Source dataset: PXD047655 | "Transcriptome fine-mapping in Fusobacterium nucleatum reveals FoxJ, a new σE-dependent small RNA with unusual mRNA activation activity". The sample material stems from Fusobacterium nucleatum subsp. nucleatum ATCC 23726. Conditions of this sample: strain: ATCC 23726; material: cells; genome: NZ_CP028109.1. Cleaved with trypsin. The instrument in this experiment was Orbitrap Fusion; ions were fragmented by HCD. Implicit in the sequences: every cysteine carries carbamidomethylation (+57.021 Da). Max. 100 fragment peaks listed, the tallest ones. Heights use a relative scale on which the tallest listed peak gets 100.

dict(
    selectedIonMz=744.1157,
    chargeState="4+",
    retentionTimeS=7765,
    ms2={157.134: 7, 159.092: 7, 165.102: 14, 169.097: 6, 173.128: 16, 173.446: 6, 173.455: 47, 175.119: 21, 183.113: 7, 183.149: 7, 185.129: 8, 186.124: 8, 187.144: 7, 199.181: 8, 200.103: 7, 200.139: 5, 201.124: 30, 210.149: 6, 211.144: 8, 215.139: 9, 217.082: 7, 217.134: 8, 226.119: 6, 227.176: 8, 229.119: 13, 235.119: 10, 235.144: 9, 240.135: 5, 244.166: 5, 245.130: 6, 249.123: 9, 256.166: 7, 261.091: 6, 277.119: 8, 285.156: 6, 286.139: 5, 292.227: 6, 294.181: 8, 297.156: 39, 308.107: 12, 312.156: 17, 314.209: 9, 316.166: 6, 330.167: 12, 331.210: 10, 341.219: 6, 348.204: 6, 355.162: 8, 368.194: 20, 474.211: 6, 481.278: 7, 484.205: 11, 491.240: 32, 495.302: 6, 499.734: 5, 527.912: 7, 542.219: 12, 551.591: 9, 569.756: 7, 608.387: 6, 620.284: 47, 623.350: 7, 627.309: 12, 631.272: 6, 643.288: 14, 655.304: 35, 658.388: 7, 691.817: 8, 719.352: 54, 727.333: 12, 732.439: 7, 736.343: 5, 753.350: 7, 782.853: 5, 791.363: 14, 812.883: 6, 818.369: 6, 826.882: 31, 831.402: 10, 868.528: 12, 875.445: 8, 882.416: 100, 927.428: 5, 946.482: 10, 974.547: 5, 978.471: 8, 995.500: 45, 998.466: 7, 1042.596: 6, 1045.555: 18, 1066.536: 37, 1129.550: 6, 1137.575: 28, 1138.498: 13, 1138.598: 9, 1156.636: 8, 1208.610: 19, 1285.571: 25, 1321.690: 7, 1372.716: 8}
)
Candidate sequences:
1) FCPHIPQEEFPAQALAAAIYVECGVR | very strong
Modifications: only the fixed ones
Elemental formula: C134H201N35O38S2
Monoisotopic mass: 2972.4313 Da
Error: +0.8 ppm
Matched intensity: 66%
Species: Fusobacterium nucleatum
Peak assignments: [(157.134, "internal AL-CO"), (169.097, "internal PA"), (175.119, "y1"), (183.149, "internal IP-CO"), (185.129, "internal AL"), (200.103, "internal AQ"), (201.124, "internal VE-CO"), (211.144, "internal IP"), (217.134, "internal FP-CO"), (226.119, "internal PQ"), (229.119, "internal VE"), (235.119, "internal PH"), (245.130, "internal FP"), (249.123, "internal EF-CO"), (256.166, "internal ALA"), (277.119, "internal EF"), (297.156, "internal PAQ"), (308.107, "b2"), (316.166, "internal FPA"), (331.210, "y3"), (348.204, "internal PHI"), (355.162, "internal PQE"), (368.194, "internal PAQA"), (474.211, "y4-NH3"), (481.278, "internal PAQAL"), (484.205, "internal PQEE"), (491.240, "y4"), (542.219, "b4"), (569.756, "b9^2+"), (620.284, "y5"), (627.309, "a5"), (631.272, "internal PQEEF"), (643.288, "b10^2+"), (655.304, "b5"), (691.817, "b11^2+"), (719.352, "y6"), (727.333, "b12^2+"), (782.853, "b13-NH3^2+"), (791.363, "b13^2+"), (818.369, "b14-NH3^2+"), (826.882, "b14^2+"), (882.416, "y7"), (978.471, "y8-NH3"), (995.500, "y8"), (1066.536, "y9"), (1137.575, "y10"), (1138.498, "b9"), (1208.610, "y11"), (1285.571, "b10"), (1321.690, "y12")]